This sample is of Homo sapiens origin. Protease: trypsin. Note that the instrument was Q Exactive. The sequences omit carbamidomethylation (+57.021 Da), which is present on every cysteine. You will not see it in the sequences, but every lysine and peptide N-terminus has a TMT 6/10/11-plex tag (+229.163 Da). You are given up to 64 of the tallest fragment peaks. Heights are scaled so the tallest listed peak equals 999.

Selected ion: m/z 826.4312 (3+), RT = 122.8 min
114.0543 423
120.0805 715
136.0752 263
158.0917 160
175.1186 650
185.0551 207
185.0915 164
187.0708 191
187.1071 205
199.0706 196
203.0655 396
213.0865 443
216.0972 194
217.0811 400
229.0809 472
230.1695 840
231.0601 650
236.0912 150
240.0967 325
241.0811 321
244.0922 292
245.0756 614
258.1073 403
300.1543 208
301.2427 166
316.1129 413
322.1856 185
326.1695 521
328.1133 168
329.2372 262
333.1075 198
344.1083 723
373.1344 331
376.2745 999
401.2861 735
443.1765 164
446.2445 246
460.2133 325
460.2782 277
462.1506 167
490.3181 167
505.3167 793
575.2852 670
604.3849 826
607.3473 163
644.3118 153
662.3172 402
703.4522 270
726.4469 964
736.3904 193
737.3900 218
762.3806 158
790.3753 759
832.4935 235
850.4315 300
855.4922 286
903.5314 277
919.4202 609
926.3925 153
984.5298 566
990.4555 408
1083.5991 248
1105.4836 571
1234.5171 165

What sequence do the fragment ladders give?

The precursor is at m/z 826.4312, its charge is 3+, and its neutral mass is 2476.272 Da.

y ions, from the C-terminus, starting at water plus a proton (19.018):
y1 376.2745: +357.2567 = K(+229.16)
y2 505.3167: +129.0422 = E
y3 604.3849: +99.0682 = V
y4 703.4522: +99.0673 = V
y5 832.4935: +129.0413 = E
y6 903.5314: +71.0379 = A
Taking the last y ion from MH+ leaves 1573.75 = a stretch that the mass alone does not identify

Reading the b ions from the N-terminus, with a proton (1.007) as the start:
b2 446.2445: +445.2372 = perhaps D + T, or E + S, after taking off the terminal +229.16 (order unknown)
b3 575.2852: +129.0407 = E
b4 662.3172: +87.0320 = S
b5 790.3753: +128.0581 = Q
b6 919.4202: +129.0449 = E
b7 990.4555: +71.0353 = A
b8 1105.4836: +115.0281 = D
b9 1234.5171: +129.0335 = E

From b 1234.5171, y 903.5314 and the neutral mass: 340.24 = a stretch that the mass alone does not identify

Combined: [gap 445.2372]ESQEADE[gap 340.24]AEVVEK. These steps give only the mass of each gap.

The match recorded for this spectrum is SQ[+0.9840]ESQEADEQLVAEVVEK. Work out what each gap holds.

445.2372: [+229.1629]-SQ[+0.9840], 445.238 by calculation
340.24: QLV, 340.211 by calculation
Its calculated mass is 2476.259 Da, and the precursor gives 2476.272.

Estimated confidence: 0.90
Peak annotations:
| m/z | ion |
|---|---|
| 376.2745 | y(1) |
| 505.3167 | y(2) |
| 604.3849 | y(3) |
| 703.4522 | y(4) |
| 832.4935 | y(5) |
| 903.5314 | y(6) |
| 446.2445 | b(2) |
| 575.2852 | b(3) |
| 662.3172 | b(4) |
| 790.3753 | b(5) |
| 919.4202 | b(6) |
| 990.4555 | b(7) |
| 1105.4836 | b(8) |
| 1234.5171 | b(9) |
| 644.3118 | b(4)-H2O |
| 762.3806 | a(5) |
| 300.1543 | int(VAE) |
| 316.1129 | int(EAD) |
| 373.1344 | int(DEQ) |
| 230.1695 | whole tag |